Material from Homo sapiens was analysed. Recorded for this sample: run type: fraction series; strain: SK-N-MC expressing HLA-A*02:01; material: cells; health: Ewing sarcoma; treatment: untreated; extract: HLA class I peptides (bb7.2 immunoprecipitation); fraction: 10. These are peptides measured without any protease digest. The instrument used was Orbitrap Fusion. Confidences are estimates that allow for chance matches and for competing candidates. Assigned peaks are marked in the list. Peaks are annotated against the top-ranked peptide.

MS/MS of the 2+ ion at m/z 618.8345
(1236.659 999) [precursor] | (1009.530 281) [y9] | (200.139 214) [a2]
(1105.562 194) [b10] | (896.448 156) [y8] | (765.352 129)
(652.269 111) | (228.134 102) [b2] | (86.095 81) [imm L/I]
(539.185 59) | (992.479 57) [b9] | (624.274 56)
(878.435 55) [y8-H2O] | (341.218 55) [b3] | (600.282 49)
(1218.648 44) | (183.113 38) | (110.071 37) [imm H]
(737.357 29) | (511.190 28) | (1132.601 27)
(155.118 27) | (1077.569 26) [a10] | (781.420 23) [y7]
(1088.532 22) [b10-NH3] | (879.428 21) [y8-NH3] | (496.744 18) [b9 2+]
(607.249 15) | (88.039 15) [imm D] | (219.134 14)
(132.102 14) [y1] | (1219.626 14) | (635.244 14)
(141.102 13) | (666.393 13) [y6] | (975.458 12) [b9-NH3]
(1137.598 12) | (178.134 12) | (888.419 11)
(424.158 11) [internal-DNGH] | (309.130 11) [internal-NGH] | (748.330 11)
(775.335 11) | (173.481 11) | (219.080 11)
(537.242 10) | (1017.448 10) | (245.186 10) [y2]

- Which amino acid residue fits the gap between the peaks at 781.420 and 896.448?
  Spacing 115.028 -> aspartate (D), residue mass 115.027.

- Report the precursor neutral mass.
  Multiplying (m/z − 1.00728) by 2 gives a neutral mass of 1235.654 Da.

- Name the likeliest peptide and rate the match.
  NLLDDNGHIIL, very strong, 99%

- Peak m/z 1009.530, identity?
  The m/z 1009.530 peak is y9, meaning the last 9 residues (LDDNGHIIL), charge 1+.

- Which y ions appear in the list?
  y1, y2, y6, y7, y8 and y9.

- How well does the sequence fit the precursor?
  Using the theoretical m/z of 618.8328, one obtains an error of +2.8 ppm.